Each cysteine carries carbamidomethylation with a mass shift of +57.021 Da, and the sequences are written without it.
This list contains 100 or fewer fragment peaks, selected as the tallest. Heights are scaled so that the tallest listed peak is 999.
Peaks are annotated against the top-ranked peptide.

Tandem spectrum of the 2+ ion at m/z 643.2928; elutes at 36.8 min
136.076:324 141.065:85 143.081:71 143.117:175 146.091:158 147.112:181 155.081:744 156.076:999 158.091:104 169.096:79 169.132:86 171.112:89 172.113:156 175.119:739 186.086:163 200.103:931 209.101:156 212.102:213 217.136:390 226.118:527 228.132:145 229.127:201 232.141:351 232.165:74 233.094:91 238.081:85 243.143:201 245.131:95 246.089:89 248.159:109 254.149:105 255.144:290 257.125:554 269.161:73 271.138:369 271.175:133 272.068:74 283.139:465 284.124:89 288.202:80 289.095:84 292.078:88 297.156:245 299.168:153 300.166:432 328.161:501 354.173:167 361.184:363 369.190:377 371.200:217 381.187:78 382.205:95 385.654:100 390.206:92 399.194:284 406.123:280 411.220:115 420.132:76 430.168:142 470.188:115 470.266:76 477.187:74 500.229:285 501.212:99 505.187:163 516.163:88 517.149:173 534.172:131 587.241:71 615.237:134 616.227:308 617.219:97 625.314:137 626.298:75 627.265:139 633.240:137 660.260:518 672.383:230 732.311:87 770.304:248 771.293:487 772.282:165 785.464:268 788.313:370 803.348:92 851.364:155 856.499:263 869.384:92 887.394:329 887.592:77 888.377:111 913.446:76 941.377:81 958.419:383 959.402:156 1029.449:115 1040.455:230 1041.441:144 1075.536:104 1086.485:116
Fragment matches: 156.076 y1, 200.103 b3, 257.125 b4, 660.260 y5, 328.161 b5, 771.293 y6-NH3, 300.166 a5, 958.419 y8, 369.190 y3, 788.313 y6, 271.138 internal-AAGA, 887.394 y7, 255.144 y2, 500.229 y4, 399.194 b6, 406.123 internal-CMN, 505.187 internal-CMNV, 1086.485 y10, 1029.449 y9, 381.187 b6-H2O
Suggested sequence: GAAGAAVQCMNVH [confident]
PTMs: only the fixed ones
Formula: C51H84N18O17S2
Precursor error: +0.6 ppm
Explained intensity: 37%
Bonds covered: 10 of 12
Protein: N-acetyl-gamma-glutamyl-phosphate reductase (argC1, Q1LS42)
Organism: Cupriavidus metallidurans
Observed mass: 1284.571 Da

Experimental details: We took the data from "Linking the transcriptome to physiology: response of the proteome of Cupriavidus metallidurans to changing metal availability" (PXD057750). The sample analysed here came from Cupriavidus metallidurans CH34. Conditions of this sample: medium: Tris-buffered mineral salt medium with sodium gluconate. Digested with trypsin. Instrument: Orbitrap Exploris 480; fragmentation: HCD.